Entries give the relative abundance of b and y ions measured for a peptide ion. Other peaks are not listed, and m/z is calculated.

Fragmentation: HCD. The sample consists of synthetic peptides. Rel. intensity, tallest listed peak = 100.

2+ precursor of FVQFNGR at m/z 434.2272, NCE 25
[175.12,1] <y1>,
[232.14,3] <y2>,
[247.14,21] <b2>,
[311.16,8] <y5²⁺>,
[346.18,7] <y3>,
[360.69,5] <y6²⁺>,
[375.20,6] <b3>,
[493.25,37] <y4>,
[522.27,1] <b4>,
[621.31,100] <y5>,
[720.38,8] <y6>

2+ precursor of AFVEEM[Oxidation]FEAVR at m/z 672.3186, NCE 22
[175.12,26] <y1>,
[219.11,66] <b2>,
[274.19,11] <y2>,
[318.18,33] <b3>,
[345.22,23] <y3>,
[447.22,13] <b4>,
[449.21,3] <y7²⁺>,
[474.27,11] <y4>,
[513.73,7] <y8²⁺>,
[563.27,100] <y9²⁺>,
[576.27,5] <b5>,
[621.34,18] <y5>,
[636.80,16] <y10²⁺>,
[723.30,8] <b6>,
[768.37,21] <y6>,
[870.37,6] <b7>,
[897.41,49] <y7>,
[999.41,11] <b8>,
[1026.46,76] <y8>,
[1070.45,9] <b9>,
[1125.52,47] <y9>,
[1169.52,9] <b10>

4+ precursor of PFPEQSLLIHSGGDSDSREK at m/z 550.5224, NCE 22
[147.11,1] <y1>,
[245.13,20] <b2>,
[260.15,4] <y4²⁺>,
[361.18,6] <y6²⁺>,
[392.17,1] <y11³⁺>,
[429.87,1] <y12³⁺>,
[475.71,1] <y9²⁺>,
[505.26,1] <y14³⁺>,
[519.23,2] <y10²⁺>,
[534.27,1] <y15³⁺>,
[576.96,1] <y16³⁺>,
[581.82,1] <b10²⁺>,
[587.76,5] <y11²⁺>,
[625.33,1] <b11²⁺>,
[644.30,4] <y12²⁺>,
[652.32,100] <y18³⁺>,
[686.31,1] <b6>,
[700.84,3] <y13²⁺>,
[701.34,6] <y19³⁺>,
[739.87,3] <b14²⁺>,
[757.38,1] <y14²⁺>,
[799.40,1] <b7>,
[800.90,1] <y15²⁺>,
[840.90,1] <b16²⁺>,
[864.93,1] <y16²⁺>,
[912.48,1] <b8>,
[929.45,1] <y17²⁺>

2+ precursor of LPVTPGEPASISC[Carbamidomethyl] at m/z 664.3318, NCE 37
[179.05,100] <y1>,
[211.14,9] <b2>,
[266.08,90] <y2>,
[310.21,4] <b3>,
[379.16,2] <y3>,
[411.26,15] <b4>,
[565.33,3] <b6>,
[694.38,19] <b7>,
[862.47,4] <b9>,
[917.40,1] <y9>,
[949.50,5] <b10>

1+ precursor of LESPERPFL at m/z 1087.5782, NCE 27
[376.22,7] <y3>,
[532.32,22] <y4>,
[712.36,45] <b6>,
[758.42,10] <y6>,
[845.45,100] <y7>,
[956.48,8] <b8>,
[974.49,46] <y8>

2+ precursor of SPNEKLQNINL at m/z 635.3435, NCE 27
[132.10,6] <y1>,
[185.09,15] <b2>,
[246.14,100] <y2>,
[299.14,3] <b3>,
[359.23,9] <y3>,
[399.21,2] <b7²⁺>,
[428.18,19] <b4>,
[456.23,35] <b8²⁺>,
[473.27,8] <y4>,
[512.77,41] <b9²⁺>,
[543.30,2] <y9²⁺>,
[556.27,16] <b5>,
[569.80,55] <b10²⁺>,
[591.83,20] <y10²⁺>,
[601.33,5] <y5>,
[669.36,18] <b6>,
[714.41,2] <y6>,
[797.42,31] <b7>,
[842.51,9] <y7>,
[911.46,47] <b8>,
[971.55,6] <y8>,
[1024.54,76] <b9>,
[1085.59,11] <y9>,
[1138.59,5] <b10>